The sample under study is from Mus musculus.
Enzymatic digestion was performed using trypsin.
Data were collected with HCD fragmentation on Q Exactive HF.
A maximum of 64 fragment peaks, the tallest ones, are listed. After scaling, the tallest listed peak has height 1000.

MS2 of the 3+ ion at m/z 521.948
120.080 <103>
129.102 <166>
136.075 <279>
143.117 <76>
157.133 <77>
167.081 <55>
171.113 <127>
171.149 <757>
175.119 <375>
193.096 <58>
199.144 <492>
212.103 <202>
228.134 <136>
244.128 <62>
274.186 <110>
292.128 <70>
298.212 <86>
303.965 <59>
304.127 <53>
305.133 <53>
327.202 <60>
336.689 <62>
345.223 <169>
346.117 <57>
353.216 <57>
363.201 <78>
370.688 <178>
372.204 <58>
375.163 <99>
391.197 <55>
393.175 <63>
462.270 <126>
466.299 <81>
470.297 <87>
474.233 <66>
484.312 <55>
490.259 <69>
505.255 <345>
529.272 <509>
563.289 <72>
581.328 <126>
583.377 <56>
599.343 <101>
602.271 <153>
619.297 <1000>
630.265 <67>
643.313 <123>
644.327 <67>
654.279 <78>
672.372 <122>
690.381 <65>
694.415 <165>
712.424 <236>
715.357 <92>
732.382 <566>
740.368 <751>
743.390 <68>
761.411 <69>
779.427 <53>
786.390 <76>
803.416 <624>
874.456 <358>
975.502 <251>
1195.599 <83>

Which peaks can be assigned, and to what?
Y immonium 136.075; int VA-28 143.117; int VA 171.113; a2 171.149; y1 175.119; b2 199.144; int LN 228.134; int TAA 244.128; y2 274.186; int AGY 292.128; b3 298.212; int VVAG 327.202; y3 345.223; int NC(cam)A 346.117; int VAGY 391.197; int AGYT 393.175; y4 505.255; y5-17 602.271; y5 619.297; b7-18 672.372; b7 690.381; y6-17 715.357; y6 732.382; b8 761.411; y7-17 786.390; y7 803.416; y8 874.456; y9 975.502

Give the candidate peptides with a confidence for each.
VVVAGYTAALNC(cam)AVR
P(correct): 0.99
Probable co-eluting peptide: ELKIDIIPNPQER/3 at m/z 522.29, with b4 484.312; y4 529.272; b5 599.343; y5 643.313; b6 712.424; y6 740.368